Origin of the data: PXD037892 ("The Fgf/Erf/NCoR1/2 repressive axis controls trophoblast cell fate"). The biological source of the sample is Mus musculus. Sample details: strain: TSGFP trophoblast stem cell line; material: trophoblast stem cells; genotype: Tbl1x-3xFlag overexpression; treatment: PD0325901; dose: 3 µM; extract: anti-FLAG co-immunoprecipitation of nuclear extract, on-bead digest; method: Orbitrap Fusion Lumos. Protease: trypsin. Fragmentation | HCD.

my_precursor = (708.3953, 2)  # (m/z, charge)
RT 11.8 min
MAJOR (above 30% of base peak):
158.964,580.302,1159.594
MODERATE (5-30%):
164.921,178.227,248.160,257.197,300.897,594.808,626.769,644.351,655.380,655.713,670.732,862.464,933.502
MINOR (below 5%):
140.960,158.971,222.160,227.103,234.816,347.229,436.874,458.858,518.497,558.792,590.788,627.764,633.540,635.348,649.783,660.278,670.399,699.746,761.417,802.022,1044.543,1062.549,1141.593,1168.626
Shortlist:
1. KKPEATSQAQVTK (secure, 99%)
PTMs: none
Monoisotopic mass: 1414.7780 Da
Share of listed intensity explained: 54%
Bond coverage: 9 of 12
Protein: Methylcytosine dioxygenase TET1 (Tet1, Q3URK3)
Neutral mass: 1414.776 Da
Stretches of unproven order: S7-Q10
Fragment annotation: internal-PE = 227.103 | y2 = 248.160 | b2 = 257.197 | y3 = 347.229 | y11^2+ = 580.302 | b12^2+ = 635.348 | y12^2+ = 644.351 | b6 = 655.380 | y7 = 761.417 | y8 = 862.464 | y9 = 933.502 | y10-H2O = 1044.543 | y10 = 1062.549 | y11-H2O = 1141.593 | y11 = 1159.594 | b11 = 1168.626